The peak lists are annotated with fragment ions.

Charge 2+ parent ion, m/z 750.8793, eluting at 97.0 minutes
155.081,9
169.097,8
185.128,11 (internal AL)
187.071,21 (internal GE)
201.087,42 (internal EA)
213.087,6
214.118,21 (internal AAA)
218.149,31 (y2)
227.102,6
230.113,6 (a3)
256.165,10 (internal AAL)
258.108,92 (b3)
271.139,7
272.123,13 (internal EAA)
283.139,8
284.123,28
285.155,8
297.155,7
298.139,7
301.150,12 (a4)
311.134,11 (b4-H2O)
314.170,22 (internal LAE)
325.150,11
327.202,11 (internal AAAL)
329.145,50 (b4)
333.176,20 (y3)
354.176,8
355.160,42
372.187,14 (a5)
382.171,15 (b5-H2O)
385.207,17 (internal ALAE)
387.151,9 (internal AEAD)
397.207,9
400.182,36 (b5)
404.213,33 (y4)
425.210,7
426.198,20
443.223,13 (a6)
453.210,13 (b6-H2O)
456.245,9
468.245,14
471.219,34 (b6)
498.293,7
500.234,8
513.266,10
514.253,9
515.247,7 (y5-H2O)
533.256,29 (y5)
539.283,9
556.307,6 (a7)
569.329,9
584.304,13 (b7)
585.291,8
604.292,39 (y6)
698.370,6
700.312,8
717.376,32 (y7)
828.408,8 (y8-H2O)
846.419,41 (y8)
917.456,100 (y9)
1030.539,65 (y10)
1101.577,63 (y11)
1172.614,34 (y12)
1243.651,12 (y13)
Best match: AGEAAALAELAEADAK
ID confidence: confident
PTMs: none | Error: -1.8 ppm | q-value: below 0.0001 | Taxon: Ruegeria pomeroyi | Precursor neutral mass: 1499.744 Da | Residues whose order the peaks leave open: A1-E3, A15-K16

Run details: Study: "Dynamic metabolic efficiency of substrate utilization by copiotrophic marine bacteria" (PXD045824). The study's record names Alteromonas macleodii and Ruegeria pomeroyi DSS-3. The sample: strain: DSS-3; material: cells; medium: acetate. Enzyme: trypsin. MS/MS acquired on Orbitrap Fusion.